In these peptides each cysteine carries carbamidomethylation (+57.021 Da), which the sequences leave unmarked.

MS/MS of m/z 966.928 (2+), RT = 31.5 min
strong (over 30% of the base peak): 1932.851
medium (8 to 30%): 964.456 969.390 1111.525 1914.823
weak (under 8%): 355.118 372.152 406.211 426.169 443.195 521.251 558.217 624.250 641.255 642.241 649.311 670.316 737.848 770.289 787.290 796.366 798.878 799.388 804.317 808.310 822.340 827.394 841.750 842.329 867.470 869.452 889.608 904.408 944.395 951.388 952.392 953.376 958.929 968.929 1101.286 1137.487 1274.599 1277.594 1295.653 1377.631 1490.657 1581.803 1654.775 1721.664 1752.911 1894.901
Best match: QDQADTYFPAFQDCVK
How sure: very strong, 99%
Calculated monoisotopic mass: 1931.8360 Da; Bond coverage: 8 of 15; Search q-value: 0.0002; Precursor neutral mass: 1931.841 Da; Residues whose order the peaks leave open: Q1-Q3, P9-A10, F11-D13, C14-K16
Interpreted peaks:
372.15: b3+
406.21: y3+
426.17: b4-NH3+
443.20: b4+
558.22: b5+
641.26: b6-H2O+
642.24: b6-NH3+
796.37: y6+
804.32: b7-H2O+
822.34: b7+
951.39: b8-H2O+
964.46: y8+
969.39: b8+
1111.53: y9+
1137.49: b10+
1274.60: y10+
1490.66: y12+
1932.85: precursor+

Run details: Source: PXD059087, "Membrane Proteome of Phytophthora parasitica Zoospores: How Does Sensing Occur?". Species of origin: Phytophthora nicotianae. Sample details: material: zoospore flagella membrane fraction; time: zoospore stage; medium: V8 liquid medium, then 2% water agar for 7 days, zoospores released in water; extract: membrane-enriched (Mem-PER), SDS-PAGE gel band in-gel tryptic digest. enzyme=trypsin. Data acquired on timsTOF Pro.